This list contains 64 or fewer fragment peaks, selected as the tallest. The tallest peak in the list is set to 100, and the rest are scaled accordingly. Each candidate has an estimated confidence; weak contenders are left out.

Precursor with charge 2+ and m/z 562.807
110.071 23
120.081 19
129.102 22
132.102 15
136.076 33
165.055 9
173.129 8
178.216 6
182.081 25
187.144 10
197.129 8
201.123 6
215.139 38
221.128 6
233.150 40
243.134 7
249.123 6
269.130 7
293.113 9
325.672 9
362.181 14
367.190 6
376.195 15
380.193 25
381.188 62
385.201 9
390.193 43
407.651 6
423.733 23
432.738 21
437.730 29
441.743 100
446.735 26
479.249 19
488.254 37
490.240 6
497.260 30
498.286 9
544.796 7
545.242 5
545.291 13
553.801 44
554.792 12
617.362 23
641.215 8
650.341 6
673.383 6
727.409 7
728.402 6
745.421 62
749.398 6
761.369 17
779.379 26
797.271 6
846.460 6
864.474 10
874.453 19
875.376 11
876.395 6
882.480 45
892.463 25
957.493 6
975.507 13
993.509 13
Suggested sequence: ELHQRDITI (almost certain)
Theoretical neutral mass: 1123.5986 Da
Share of listed intensity explained: 69%
Bond coverage: 7 of 8
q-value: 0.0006
Observed mass: 1123.599 Da
Residues whose order the peaks leave open: R5-D6
Labelled peaks: 110.07 (imm H); 132.10 (y1); 215.14 (a2); 233.15 (y2); 243.13 (b2); 362.18 (b3-H2O); 380.19 (b3); 381.19 (b6-H2O^2+); 390.19 (b6^2+); 432.74 (y7-H2O^2+); 437.73 (b7-H2O^2+); 441.74 (y7^2+); 446.74 (b7^2+); 488.25 (b8-H2O^2+); 490.24 (b4-H2O); 497.26 (b8^2+); 498.29 (y8^2+); 553.80 (precursor-H2O^2+); 617.36 (y5); 727.41 (y6-H2O); 745.42 (y6); 761.37 (b6-H2O); 779.38 (b6); 864.47 (y7-H2O); 874.45 (b7-H2O); 882.48 (y7); 892.46 (b7); 975.51 (b8-H2O); 993.51 (b8)

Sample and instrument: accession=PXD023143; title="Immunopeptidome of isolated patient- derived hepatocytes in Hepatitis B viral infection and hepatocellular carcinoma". Sample source (organism): Homo sapiens. Experimental condition: extract: HLA-I bound peptides (immunoprecipitation). Proteolytic digestion was not part of the sample preparation. Acquired on Orbitrap Fusion Lumos with HCD.